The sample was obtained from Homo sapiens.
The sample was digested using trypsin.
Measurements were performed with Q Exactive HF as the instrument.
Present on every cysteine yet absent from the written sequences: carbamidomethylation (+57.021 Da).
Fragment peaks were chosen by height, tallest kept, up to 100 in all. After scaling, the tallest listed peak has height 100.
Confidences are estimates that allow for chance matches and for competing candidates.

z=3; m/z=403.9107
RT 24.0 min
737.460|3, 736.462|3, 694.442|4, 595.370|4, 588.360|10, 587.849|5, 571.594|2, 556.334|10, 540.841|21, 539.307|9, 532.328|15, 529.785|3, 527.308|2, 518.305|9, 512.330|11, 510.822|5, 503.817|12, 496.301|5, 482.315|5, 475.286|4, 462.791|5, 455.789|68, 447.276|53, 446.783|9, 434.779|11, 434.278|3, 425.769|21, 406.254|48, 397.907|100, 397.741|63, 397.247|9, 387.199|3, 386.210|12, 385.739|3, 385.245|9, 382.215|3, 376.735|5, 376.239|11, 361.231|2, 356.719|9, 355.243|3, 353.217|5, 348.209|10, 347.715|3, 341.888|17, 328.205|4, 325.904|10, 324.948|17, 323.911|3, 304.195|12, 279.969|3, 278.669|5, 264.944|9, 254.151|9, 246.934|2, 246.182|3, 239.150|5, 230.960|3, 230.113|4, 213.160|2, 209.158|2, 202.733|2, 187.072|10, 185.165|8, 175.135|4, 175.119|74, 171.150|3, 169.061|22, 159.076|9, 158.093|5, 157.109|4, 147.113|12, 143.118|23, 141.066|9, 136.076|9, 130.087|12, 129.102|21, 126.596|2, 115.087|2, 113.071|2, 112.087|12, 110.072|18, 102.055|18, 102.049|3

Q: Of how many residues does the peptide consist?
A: It contains 10 residues.

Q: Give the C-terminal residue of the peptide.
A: R = arginine.

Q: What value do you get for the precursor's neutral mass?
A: Taking the proton mass 1.00728 off the m/z and then multiplying by 3 gives 1208.710 Da.

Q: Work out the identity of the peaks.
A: y1 175.119, y4 556.334, y4^2 278.669, y5^2 356.719, y6^2 406.254, y7^2 455.789, y7^3 304.195, y8^2 512.330, y8^3 341.888, y9^2 540.841, b2 187.072, b9^2 518.305, y1-18 157.109, y1-17 158.093, y4-17 539.307, y5-17^2 348.209, y6-17^2 397.741, y7-17^2 447.276, y8-17^2 503.817, y9-17^2 532.328, b2-18 169.061, a1 102.055, a2 159.076, precursor-18^3 397.907, LV-28 internal 185.165, LV internal 213.160, VVR internal 355.243, R-17 immonium 112.087

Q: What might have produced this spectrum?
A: EGLVVRPQRR
Reliability: 99%